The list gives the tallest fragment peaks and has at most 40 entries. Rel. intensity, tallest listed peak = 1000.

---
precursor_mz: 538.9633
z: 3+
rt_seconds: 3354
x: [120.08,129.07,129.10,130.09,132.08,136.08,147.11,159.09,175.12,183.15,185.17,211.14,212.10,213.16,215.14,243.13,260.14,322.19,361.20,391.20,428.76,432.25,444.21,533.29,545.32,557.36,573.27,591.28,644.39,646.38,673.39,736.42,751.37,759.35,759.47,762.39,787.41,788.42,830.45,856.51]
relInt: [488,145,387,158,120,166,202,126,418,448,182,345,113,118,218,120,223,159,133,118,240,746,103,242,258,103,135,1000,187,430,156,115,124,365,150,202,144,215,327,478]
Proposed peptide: KDEAFPAPLITPSTK, 0.70; else KDEAFPAPIITPSTK, 0.30
I/L variants: identical fragment masses.
Peak identities (top candidate): 147.11 y1, 432.25 y4, 533.29 y5, 646.38 y6, 856.51 y8, 428.76 y8 2+, 444.21 b4, 591.28 b5, 129.10 y1-H2O, 130.09 y1-NH3, 159.09 y3-H2O 2+, 573.27 b5-H2O, 183.15 internal PL-CO, 211.14 internal PL, 215.14 internal IT, 120.08 Imm-F

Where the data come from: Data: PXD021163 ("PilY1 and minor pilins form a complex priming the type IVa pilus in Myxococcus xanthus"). The sample was taken from Myxococcus xanthus DK 1622. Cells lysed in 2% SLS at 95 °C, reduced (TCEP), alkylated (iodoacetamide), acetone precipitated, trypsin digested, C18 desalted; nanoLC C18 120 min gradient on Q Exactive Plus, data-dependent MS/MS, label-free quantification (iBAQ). Sample details: strain: DK1622 derivative. Proteolysis: trypsin.